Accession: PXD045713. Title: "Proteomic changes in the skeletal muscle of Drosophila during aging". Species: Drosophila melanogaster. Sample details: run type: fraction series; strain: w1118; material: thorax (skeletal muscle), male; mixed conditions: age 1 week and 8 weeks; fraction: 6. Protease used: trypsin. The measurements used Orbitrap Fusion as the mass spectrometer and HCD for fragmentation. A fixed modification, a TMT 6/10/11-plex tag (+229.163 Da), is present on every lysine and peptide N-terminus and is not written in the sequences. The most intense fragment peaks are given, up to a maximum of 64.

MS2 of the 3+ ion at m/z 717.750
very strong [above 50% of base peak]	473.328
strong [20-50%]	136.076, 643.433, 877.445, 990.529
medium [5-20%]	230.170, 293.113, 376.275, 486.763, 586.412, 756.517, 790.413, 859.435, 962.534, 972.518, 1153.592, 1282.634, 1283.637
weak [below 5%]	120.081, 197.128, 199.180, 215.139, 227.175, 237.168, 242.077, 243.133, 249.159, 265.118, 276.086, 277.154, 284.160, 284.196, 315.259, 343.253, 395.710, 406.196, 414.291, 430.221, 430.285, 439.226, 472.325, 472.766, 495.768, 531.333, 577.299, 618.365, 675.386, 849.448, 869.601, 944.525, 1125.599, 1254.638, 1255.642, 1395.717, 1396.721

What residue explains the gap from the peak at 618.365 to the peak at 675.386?
Observed difference: 57.021. Matching residue: glycine (G). Residue mass: 57.021.

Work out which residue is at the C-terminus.
It is lysine (K).

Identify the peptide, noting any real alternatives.
1) LSTSGDSLYEILGLPK: 99%

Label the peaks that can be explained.
immonium Y 136.08, internal IL-CO 199.18, internal EI-CO 215.14, internal IL 227.18, tag ion 230.17, y(2)^2+ 237.17, internal EI 243.13, internal LY-CO 249.16, internal YE-CO 265.12, internal LY 277.15, internal ILG 284.20, internal YE 293.11, a(1) 315.26, b(1) 343.25, y(1) 376.28, internal LYE 406.20, b(2) 430.29, y(2) 473.33, b(3) 531.33, y(3) 586.41, b(4) 618.37, y(4) 643.43, b(5) 675.39, y(5) 756.52, b(6) 790.41, a(7) 849.45, b(7)-H2O 859.44, y(6) 869.60, b(7) 877.45, a(8) 962.53, b(8)-H2O 972.52, b(8) 990.53, a(9) 1125.60, b(9) 1153.59, a(10) 1254.64, a(10) isotope 1255.64, b(10) 1282.63, b(10) isotope 1283.64, b(11) 1395.72, b(11) isotope 1396.72

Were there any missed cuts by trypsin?
Missed cleavages: none.

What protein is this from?
DnaJ homolog subfamily C member 5 homolog (Csp, Q03751), residues 11 to 26 (not unique: other genes encoding it, 1).

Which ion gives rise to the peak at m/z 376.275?
Ion: y(1). m/z: 376.275. Corresponds to the last residue (K), charge 1+.

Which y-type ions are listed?
y1, y2, y3, y4, y5 and y6.